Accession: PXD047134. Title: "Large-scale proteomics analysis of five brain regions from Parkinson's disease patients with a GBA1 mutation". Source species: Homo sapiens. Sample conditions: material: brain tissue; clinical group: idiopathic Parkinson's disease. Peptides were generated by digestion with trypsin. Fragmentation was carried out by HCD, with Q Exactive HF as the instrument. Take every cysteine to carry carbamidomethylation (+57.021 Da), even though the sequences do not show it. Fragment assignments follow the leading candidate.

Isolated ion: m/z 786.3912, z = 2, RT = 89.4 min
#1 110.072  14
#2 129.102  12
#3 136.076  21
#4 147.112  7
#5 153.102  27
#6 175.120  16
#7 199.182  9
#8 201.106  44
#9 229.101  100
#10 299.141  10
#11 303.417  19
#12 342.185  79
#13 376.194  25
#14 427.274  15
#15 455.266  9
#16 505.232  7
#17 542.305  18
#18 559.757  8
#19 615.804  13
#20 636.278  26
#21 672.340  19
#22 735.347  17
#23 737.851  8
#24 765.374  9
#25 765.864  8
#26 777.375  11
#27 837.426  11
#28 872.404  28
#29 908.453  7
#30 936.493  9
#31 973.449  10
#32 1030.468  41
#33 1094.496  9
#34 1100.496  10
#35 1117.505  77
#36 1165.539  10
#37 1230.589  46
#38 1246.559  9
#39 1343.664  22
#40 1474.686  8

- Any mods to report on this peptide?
  No, nothing to report.

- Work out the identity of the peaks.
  [(175.120, "y1 +R"), (376.194, "y4 +GSG"), (505.232, "y5 +E"), (636.278, "y6 +M"), (735.347, "y7 +V"), (872.404, "y8 +H"), (973.449, "y9 +T"), (1030.468, "y10 +G"), (1117.505, "y11 +S"), (1230.589, "y12 +L"), (615.804, "y12++"), (1343.664, "y13 +L"), (672.340, "y13++"), (1474.686, "y14 +M"), (737.851, "y14++"), (229.101, "b2 +PM"), (342.185, "b3 +L"), (455.266, "b4 +L"), (542.305, "b5 +S"), (837.426, "b8 +GTH"), (936.493, "b9 +V"), (1100.496, "y11-NH3"), (201.106, "a2"), (427.274, "a4"), (777.375, "parent-H2O++"), (110.072, "H immonium")]

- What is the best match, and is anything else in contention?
  PMLLSGTHVMEGSGR (99%)

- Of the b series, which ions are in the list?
  b2, b3, b4, b5, b8 and b9.

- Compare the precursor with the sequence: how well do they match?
  Error in ppm: +5.3 (calculated m/z 786.3871).